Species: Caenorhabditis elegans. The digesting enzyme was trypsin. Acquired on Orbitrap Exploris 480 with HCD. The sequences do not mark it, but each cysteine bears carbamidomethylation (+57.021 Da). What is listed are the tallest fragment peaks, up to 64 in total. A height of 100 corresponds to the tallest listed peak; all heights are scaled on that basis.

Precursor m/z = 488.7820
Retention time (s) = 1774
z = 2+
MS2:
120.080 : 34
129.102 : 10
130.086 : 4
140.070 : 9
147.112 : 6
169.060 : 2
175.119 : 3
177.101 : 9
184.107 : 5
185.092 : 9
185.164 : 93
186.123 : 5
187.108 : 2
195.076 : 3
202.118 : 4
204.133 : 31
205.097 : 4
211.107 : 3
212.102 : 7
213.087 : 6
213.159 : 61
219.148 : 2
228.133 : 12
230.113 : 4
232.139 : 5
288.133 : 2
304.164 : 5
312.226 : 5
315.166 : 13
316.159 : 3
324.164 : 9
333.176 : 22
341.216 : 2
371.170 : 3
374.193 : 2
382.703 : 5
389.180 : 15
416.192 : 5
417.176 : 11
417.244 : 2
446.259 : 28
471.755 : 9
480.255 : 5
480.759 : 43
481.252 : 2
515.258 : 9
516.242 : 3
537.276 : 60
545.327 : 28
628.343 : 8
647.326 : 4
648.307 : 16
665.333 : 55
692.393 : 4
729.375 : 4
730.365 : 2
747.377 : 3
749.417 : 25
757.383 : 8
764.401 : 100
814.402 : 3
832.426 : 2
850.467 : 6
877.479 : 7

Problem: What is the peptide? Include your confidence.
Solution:
* VIVQGFTGR (confidence 99%)

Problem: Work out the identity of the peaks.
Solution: 120.080 Imm-F, 175.119 y1, 177.101 GF-28 internal, 185.164 a2, 205.097 GF internal, 213.159 b2, 228.133 VQ internal, 232.139 y2, 312.226 b3, 316.159 y3-17, 324.164 y6-18^2, 341.216 IVQ internal, 374.193 y7-17^2, 382.703 y7^2, 480.255 y4, 537.276 y5, 647.326 y6-18, 648.307 y6-17, 665.333 y6, 747.377 y7-17, 764.401 y7, 877.479 y8

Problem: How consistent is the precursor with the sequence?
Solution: The computed m/z is 488.7824; the error is therefore -0.7 ppm.